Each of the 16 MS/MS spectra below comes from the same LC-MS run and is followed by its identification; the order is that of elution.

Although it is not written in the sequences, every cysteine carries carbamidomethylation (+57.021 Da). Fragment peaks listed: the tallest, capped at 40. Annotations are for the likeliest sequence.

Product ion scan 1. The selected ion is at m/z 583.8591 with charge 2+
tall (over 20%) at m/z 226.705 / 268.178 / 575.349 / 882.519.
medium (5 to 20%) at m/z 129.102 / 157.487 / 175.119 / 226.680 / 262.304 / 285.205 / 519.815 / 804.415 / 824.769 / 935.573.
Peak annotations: 175.119 -> y1; 882.519 -> y8; 519.815 -> y9++; 285.205 -> b2; 935.573 -> b8; 268.178 -> b2-NH3; 575.349 -> parent-NH3++
Peptide candidates:
* KRPNNLVIGR (90%)
Modifications: none; Mass error: -0.6 ppm; Share of listed intensity explained: 72%; From protein: Ribosome production factor 2 homolog (RPF2, Q9H7B2); Precursor neutral mass: 1165.704 Da; Order not shown by the fragments: P3-I8

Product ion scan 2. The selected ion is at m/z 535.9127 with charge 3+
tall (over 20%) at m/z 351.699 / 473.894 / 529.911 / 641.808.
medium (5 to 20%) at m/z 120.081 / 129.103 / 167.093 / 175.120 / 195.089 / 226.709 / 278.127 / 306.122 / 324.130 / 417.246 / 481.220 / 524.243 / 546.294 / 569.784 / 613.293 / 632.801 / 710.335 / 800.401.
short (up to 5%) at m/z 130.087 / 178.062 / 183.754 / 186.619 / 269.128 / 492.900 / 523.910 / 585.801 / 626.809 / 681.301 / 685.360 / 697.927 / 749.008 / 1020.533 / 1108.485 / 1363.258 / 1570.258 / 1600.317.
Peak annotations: 175.120 -> y1; 417.246 -> y3; 546.294 -> y4; 351.699 -> y5++; 569.784 -> y9++; 613.293 -> y10++; 641.808 -> y11++; 710.335 -> y12++; 473.894 -> y12+++; 492.900 -> y13+++; 324.130 -> b3; 685.360 -> y5-NH3; 800.401 -> y6-NH3; 632.801 -> y11-H2O++; 306.122 -> b3-H2O; 529.911 -> parent-H2O+++; 167.093 -> internal GH-CO; 195.089 -> internal GH; 120.081 -> immonium F
Peptide candidates:
* EGHGSSSFDRELER (99%)
Modifications: none; Mass error: -1.0 ppm; Share of listed intensity explained: 75%; From protein: Pre-mRNA-splicing factor 38B (PRPF38B, Q5VTL8); Precursor neutral mass: 1604.716 Da; Order not shown by the fragments: S6-D9, L12-E13

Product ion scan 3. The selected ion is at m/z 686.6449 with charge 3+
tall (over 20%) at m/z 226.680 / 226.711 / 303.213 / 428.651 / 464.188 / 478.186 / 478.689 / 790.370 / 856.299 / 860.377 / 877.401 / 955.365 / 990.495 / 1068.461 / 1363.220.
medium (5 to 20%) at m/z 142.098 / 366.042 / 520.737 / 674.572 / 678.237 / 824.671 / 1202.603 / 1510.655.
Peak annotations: 303.213 -> y2; 790.370 -> y6; 877.401 -> y7; 990.495 -> y8; 856.299 -> b7; 428.651 -> b7++; 955.365 -> b8; 478.186 -> b8++; 1068.461 -> b9; 860.377 -> y7-NH3; 478.689 -> b8++ 13C
Peptide candidates:
* CGQEEHDVLLSNEEDRK (90%)
Modifications: only the fixed ones; Mass error: +0.4 ppm; Share of listed intensity explained: 61%; From protein: Testin (TES, Q9UGI8); Precursor neutral mass: 2056.913 Da; Order not shown by the fragments: C1-D7, N12-D15, R16-K17

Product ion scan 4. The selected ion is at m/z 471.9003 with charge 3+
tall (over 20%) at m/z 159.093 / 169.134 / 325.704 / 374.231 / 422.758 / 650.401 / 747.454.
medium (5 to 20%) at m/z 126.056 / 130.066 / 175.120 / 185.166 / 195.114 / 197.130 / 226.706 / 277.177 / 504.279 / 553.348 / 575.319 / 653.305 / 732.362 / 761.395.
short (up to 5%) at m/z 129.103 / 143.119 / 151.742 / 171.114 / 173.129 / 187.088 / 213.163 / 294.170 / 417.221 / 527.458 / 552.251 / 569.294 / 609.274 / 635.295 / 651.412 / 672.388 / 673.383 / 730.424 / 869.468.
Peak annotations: 175.120 -> y1; 504.279 -> y4; 575.319 -> y5; 761.395 -> y6; 294.170 -> b2; 552.251 -> b4; 653.305 -> b5; 635.295 -> b5-H2O; 159.093 -> immonium W
Peptide candidates:
* RHEETWAESLR (99%)
Modifications: none; Mass error: -0.4 ppm; Share of listed intensity explained: 16%; From protein: Centrosomal protein of 78 kDa (CEP78, Q5JTW2); Precursor neutral mass: 1412.679 Da; Order not shown by the fragments: R1-H2, E8-L10

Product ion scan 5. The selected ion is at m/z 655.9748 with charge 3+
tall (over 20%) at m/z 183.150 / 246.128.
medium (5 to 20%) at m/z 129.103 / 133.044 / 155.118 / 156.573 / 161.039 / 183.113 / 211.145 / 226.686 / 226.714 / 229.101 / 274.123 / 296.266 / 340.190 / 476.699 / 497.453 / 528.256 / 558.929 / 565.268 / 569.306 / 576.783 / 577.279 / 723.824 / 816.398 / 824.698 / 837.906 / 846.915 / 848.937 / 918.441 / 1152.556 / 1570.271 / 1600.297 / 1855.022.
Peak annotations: 569.306 -> y5; 918.441 -> y8; 528.256 -> y9++; 1152.556 -> y10; 576.783 -> y10++; 846.915 -> y15++; 274.123 -> b2; 129.103 -> y1-H2O; 837.906 -> y15-H2O++; 133.044 -> a1; 246.128 -> a2; 183.150 -> internal LP-CO; 211.145 -> internal LP; 340.190 -> internal PIE
Peptide candidates:
* CLPIESNPHSFDSPHTK (90%)
Modifications: only the fixed ones; Mass error: -1.3 ppm; Share of listed intensity explained: 59%; From protein: Activating signal cointegrator 1 complex subunit 3 (ASCC3, Q8N3C0); Precursor neutral mass: 1964.903 Da; Order not shown by the fragments: C1-L2, P3-N7, S10-D12, S13-K17

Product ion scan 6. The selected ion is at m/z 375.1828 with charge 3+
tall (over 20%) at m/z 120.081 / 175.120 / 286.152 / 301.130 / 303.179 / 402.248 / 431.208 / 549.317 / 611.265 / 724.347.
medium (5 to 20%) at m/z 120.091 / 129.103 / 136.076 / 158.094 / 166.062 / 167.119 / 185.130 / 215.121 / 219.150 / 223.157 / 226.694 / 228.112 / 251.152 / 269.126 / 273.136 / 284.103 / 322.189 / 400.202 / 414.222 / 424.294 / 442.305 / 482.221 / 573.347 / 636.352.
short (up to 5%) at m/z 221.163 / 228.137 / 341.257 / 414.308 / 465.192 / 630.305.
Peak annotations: 175.120 -> y1; 322.189 -> y2; 482.221 -> y3; 611.265 -> y4; 724.347 -> y5; 431.208 -> y6++; 400.202 -> b3; 158.094 -> y1-NH3; 465.192 -> y3-NH3; 223.157 -> internal HI-CO; 251.152 -> internal HI; 273.136 -> internal YH-CO; 301.130 -> internal YH; 120.081 -> immonium F; 136.076 -> immonium Y
Peptide candidates:
* VYHIECFR (99%)
Modifications: only the fixed ones; Mass error: -1.3 ppm; Share of listed intensity explained: 52%; Precursor neutral mass: 1122.527 Da; Order not shown by the fragments: V1-Y2

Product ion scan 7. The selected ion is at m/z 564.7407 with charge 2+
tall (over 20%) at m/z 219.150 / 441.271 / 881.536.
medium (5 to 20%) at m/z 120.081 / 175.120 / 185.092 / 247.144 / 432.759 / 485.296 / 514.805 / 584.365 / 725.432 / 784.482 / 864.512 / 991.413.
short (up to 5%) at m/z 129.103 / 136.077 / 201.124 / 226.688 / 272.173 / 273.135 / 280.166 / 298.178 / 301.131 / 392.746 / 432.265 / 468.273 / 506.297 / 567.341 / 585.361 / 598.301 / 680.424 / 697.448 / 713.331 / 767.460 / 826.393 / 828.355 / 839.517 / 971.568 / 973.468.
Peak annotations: 175.120 -> y1; 598.301 -> y4; 713.331 -> y5; 828.355 -> y6; 991.413 -> y7; 301.131 -> b2; 273.135 -> a2; 120.081 -> immonium F; 136.077 -> immonium Y
Peptide candidates:
* HYDDFFER (99%)
Modifications: none; Mass error: -0.3 ppm; Share of listed intensity explained: 16%; From protein: Bromodomain adjacent to zinc finger domain protein 1A (BAZ1A, Q9NRL2); Precursor neutral mass: 1127.467 Da; Order not shown by the fragments: F5-E7

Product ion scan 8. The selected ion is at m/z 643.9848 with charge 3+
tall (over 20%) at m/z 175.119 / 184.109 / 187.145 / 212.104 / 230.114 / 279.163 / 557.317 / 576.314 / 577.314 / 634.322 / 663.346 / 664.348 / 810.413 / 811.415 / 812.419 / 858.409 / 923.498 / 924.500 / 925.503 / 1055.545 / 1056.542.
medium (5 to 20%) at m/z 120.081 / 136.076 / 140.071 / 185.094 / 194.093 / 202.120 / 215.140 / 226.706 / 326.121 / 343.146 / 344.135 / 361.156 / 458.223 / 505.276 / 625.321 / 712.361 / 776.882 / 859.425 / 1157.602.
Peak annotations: 175.119 -> y1; 557.317 -> y4; 279.163 -> y4++; 712.361 -> y11++; 776.882 -> y12++; 858.409 -> y13++; 215.140 -> b2; 187.145 -> a2; 136.076 -> immonium Y
Peptide candidates:
* TIYESKMIEYDPERR (90%)
Modifications: none; Mass error: +1.2 ppm; Share of listed intensity explained: 19%; From protein: H/ACA ribonucleoprotein complex subunit DKC1 (DKC1, O60832); Precursor neutral mass: 1928.933 Da; Order not shown by the fragments: T1-I2, S5-D11, P12-R14

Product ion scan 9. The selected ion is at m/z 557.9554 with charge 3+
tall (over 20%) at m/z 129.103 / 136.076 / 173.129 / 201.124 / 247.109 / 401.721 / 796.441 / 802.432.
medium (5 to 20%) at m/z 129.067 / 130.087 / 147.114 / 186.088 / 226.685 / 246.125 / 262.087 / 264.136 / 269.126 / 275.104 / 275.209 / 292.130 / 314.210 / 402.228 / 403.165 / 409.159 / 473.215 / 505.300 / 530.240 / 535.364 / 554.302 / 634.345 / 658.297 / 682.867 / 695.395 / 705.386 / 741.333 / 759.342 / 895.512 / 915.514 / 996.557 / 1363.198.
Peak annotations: 147.114 -> y1; 275.209 -> y2; 535.364 -> y4; 695.395 -> y5; 796.441 -> y6; 895.512 -> y7; 996.557 -> y8; 292.130 -> b2; 129.103 -> y1-H2O; 130.087 -> y1-NH3; 554.302 -> y9-NH3++; 275.104 -> b2-NH3; 403.165 -> b3-NH3; 473.215 -> b4-H2O; 530.240 -> b5-H2O; 658.297 -> b6-H2O; 759.342 -> b7-H2O; 264.136 -> a2; 409.159 -> internal TCF; 136.076 -> immonium Y
Peptide candidates:
* QYQAGQTVTCFLKK (99%)
Modifications: only the fixed ones; Mass error: -0.4 ppm; Share of listed intensity explained: 40%; From protein: Protein RRP5 homolog (PDCD11, Q14690); Precursor neutral mass: 1670.844 Da; Order not shown by the fragments: Q1-Y2, Q3-Q6, F11-L12
Looks chimeric with: SLIPAEGTLSK (2+, m/z 558.32): 201.124 -> b2; 314.210 -> b3; 505.300 -> y5; 634.345 -> y6; 802.432 -> y8; 915.514 -> y9

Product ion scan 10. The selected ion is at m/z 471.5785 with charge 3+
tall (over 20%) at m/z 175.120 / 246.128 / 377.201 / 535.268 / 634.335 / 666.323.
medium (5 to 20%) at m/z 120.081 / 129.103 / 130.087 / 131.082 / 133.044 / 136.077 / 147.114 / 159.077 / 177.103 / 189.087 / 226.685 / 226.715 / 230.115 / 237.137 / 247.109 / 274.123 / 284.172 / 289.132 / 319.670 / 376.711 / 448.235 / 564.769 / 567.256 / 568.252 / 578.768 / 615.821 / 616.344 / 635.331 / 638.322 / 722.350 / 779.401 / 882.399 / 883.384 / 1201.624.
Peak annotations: 175.120 -> y1; 377.201 -> y3; 448.235 -> y4; 535.268 -> y5; 634.335 -> y6; 567.256 -> b5; 666.323 -> b6; 779.401 -> b7; 289.132 -> y2-NH3; 189.087 -> a2; 131.082 -> internal SA-CO; 159.077 -> internal SA; 230.115 -> internal SAA; 237.137 -> internal VH; 274.123 -> internal AAM
Peptide candidates:
* TDVHNVLVSAAMR (90%)
Modifications: none; Mass error: -7.4 ppm; Share of listed intensity explained: 55%; Precursor neutral mass: 1411.714 Da; Order not shown by the fragments: T1-N5, A11-M12

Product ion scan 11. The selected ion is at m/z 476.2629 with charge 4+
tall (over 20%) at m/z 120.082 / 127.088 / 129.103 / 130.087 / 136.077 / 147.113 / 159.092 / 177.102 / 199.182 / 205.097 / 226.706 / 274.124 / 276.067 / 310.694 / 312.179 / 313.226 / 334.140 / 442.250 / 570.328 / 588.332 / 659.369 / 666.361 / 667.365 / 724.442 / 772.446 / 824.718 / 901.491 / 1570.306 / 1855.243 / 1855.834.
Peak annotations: 147.113 -> y1; 588.332 -> y5; 659.369 -> y6; 772.446 -> y7; 901.491 -> y8; 313.226 -> b3; 570.328 -> b5; 129.103 -> y1-H2O; 130.087 -> y1-NH3; 442.250 -> y8-H2O++; 177.102 -> internal GF-CO; 205.097 -> internal GF; 334.140 -> internal GFE; 120.082 -> immonium F
Peptide candidates:
* KALEQLNGFELAGRPMK (90%)
Modifications: none; Mass error: +1.7 ppm; Share of listed intensity explained: 51%; From protein: RNA-binding protein 39 (RBM39, Q14498); Precursor neutral mass: 1901.022 Da; Order not shown by the fragments: K1-L3, E4-Q5, L6-F9, G13-M16

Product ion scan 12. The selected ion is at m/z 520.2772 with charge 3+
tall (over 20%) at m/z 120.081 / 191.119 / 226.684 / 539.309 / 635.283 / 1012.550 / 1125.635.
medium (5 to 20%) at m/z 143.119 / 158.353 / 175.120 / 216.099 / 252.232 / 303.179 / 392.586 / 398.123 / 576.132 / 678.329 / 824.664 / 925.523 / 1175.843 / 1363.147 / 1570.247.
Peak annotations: 175.120 -> y1; 303.179 -> y2; 539.309 -> y4; 925.523 -> y7; 1012.550 -> y8; 1125.635 -> y9; 191.119 -> a2; 216.099 -> internal SQ; 120.081 -> immonium F
Peptide candidates:
* AFSQLSCLIVHQR (90%)
Modifications: only the fixed ones; Mass error: +0.8 ppm; Share of listed intensity explained: 54%; From protein: Zinc finger protein 35 (ZNF35, P13682); Precursor neutral mass: 1557.810 Da; Order not shown by the fragments: A1-Q4, C7-I9, V10-H11

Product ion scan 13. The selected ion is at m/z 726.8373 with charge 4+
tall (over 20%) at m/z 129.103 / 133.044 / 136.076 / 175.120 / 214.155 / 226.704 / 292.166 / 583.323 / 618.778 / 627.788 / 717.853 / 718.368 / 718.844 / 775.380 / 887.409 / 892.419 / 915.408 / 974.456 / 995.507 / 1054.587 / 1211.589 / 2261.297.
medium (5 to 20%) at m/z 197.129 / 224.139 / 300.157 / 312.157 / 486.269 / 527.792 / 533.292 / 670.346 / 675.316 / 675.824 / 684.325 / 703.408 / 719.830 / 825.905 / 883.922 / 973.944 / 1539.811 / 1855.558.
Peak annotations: 175.120 -> y1; 486.269 -> y4; 583.323 -> y5; 292.166 -> y5++; 670.346 -> y6; 887.409 -> y8; 618.778 -> y11++; 825.905 -> y15++; 915.408 -> b8; 627.788 -> b11++; 684.325 -> b12++; 892.419 -> b16++; 973.944 -> b17++; 675.316 -> b12-H2O++; 675.824 -> b12-NH3++; 718.844 -> b13-H2O++; 775.380 -> b14-H2O++; 883.922 -> b16-NH3++; 197.129 -> internal PV; 312.157 -> internal PVD; 133.044 -> immonium C(cam); 136.076 -> immonium Y
Peptide candidates:
* RGDCPTLDTHTLSLTDYACGSPPVDR (90%)
Modifications: only the fixed ones; Mass error: +0.8 ppm; Share of listed intensity explained: 66%; From protein: Homeobox protein Hox-A9 (HOXA9, P31269); Precursor neutral mass: 2903.320 Da; Order not shown by the fragments: R1-D8, T9-T11, S13-T15, C19-G20, P23-D25

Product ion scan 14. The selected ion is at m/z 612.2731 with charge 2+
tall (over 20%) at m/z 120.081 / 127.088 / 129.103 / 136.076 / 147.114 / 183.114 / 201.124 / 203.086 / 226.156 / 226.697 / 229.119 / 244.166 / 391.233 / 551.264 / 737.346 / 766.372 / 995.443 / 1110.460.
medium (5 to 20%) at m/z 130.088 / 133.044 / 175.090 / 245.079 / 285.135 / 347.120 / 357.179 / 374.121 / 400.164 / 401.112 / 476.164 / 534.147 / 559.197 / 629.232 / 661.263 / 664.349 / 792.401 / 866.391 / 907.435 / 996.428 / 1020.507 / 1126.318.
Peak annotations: 147.114 -> y1; 866.391 -> y9; 995.443 -> y10; 1110.460 -> y11; 229.119 -> b2; 129.103 -> y1-H2O; 130.088 -> y1-NH3; 201.124 -> a2
Peptide candidates:
* IDESDGTSANSK (90%)
Modifications: none; Mass error: +0.3 ppm; Share of listed intensity explained: 26%; From protein: Cylicin-1 (CYLC1, P35663); Precursor neutral mass: 1222.532 Da; Order not shown by the fragments: S4-S11

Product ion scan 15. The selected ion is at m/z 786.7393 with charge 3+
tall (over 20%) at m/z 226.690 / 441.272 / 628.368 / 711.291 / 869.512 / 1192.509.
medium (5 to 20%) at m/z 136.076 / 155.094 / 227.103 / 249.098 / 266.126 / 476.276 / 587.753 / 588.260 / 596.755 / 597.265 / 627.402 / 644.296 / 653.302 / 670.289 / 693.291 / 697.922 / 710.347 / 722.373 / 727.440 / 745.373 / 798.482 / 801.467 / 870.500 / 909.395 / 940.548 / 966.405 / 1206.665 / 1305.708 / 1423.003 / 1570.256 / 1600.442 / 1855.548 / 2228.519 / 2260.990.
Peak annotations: 628.368 -> y6; 727.440 -> y7; 798.482 -> y8; 869.512 -> y9; 940.548 -> y10; 711.291 -> b7; 909.395 -> b9; 966.405 -> b10; 1192.509 -> b12; 596.755 -> b12++; 653.302 -> b13++; 745.373 -> b15++; 587.753 -> b12-H2O++; 644.296 -> b13-H2O++; 227.103 -> internal PE
Peptide candidates:
* HCAPSGTPTGPEILAAAVPPSSLK (90%)
Modifications: only the fixed ones; Mass error: -3.8 ppm; Share of listed intensity explained: 58%; From protein: 40S small subunit processome assembly factor 1 (FSAF1, Q8NDD1); Precursor neutral mass: 2357.196 Da; Order not shown by the fragments: H1-T7, P8-T9, P11-E12, P19-K24

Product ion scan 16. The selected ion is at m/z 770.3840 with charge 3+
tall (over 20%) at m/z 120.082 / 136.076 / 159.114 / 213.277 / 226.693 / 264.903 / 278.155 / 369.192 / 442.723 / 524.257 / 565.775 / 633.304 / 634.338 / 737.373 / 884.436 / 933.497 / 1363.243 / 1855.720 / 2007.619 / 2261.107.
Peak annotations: 159.114 -> y3++; 634.338 -> y6; 933.497 -> y9; 737.373 -> b6; 369.192 -> b6++; 884.436 -> b7; 442.723 -> b7++; 524.257 -> b8++; 565.775 -> b9-H2O++; 120.082 -> immonium F; 136.076 -> immonium Y
Peptide candidates:
* RHTDVQFYTEVGEITTDLGK (90%)
Modifications: none; Mass error: -1.5 ppm; Share of listed intensity explained: 61%; From protein: FACT complex subunit SPT16 (SUPT16H, Q9Y5B9); Precursor neutral mass: 2308.130 Da; Order not shown by the fragments: R1-Q6, T9-V11, G12-I14, T15-D17, L18-K20

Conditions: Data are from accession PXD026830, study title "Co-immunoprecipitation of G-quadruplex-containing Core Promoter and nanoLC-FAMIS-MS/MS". Taxon: Homo sapiens. The study asks how G-quadruplex structures in core promoter DNA influence transcription by identifying nuclear proteins that bind a biotin-labeled G4-forming core promoter DNA. Pull-downs with HEK293T nuclear extract were done with or without the G4-stabilizing ligand TMPyP4 (20 µM). The sample: strain: HEK293T; material: nuclear extract; extract: pull-down with biotinylated G4-containing core promoter DNA; treatment: vehicle (DMSO). Digestion: trypsin. Run on Orbitrap Exploris 480, fragmented with HCD.